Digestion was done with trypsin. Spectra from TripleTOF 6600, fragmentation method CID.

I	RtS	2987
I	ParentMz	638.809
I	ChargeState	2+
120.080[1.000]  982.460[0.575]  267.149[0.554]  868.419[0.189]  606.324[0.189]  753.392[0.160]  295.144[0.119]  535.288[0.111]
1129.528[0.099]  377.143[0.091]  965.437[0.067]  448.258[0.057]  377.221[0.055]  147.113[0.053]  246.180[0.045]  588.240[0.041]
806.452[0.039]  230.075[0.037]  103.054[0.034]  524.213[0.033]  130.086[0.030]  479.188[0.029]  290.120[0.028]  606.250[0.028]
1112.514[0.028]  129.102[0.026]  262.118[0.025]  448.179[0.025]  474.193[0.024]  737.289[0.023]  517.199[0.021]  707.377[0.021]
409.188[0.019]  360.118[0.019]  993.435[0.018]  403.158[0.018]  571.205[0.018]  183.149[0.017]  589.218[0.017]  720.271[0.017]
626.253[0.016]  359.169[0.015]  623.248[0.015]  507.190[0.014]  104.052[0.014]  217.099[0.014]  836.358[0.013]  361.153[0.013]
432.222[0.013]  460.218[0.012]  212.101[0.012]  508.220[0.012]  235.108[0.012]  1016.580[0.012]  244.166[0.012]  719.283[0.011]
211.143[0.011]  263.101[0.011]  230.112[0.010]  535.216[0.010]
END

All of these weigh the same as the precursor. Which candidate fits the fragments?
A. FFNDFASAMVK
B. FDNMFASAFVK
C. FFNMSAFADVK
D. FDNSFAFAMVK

FFNDFASAMVK, option A. Matched b and y ions stand at 13 for A, 5 for B, 7 for C and 7 for D.

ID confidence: secure, 99%
Peak labels: y1 (147.113); y2 (246.180); y3 (377.221); y4 (448.258); y5 (535.288); y6 (606.324); y7 (753.392); y8 (868.419); y9 (982.460); y10 (1129.528); b2 (295.144); b3 (409.188); b4 (524.213); y1-H2O (129.102); y1-NH3 (130.086); y9-NH3 (965.437); y10-NH3 (1112.514); b4-NH3 (507.190); a2 (267.149); ASA-H2O internal (212.101); ND internal (230.075); ASA internal (230.112); DF-CO internal (235.108); FN internal (262.118); DF internal (263.101); ASAM internal (361.153); FND internal (377.143); NDFA internal (448.179); immonium M (104.052); immonium F (120.080)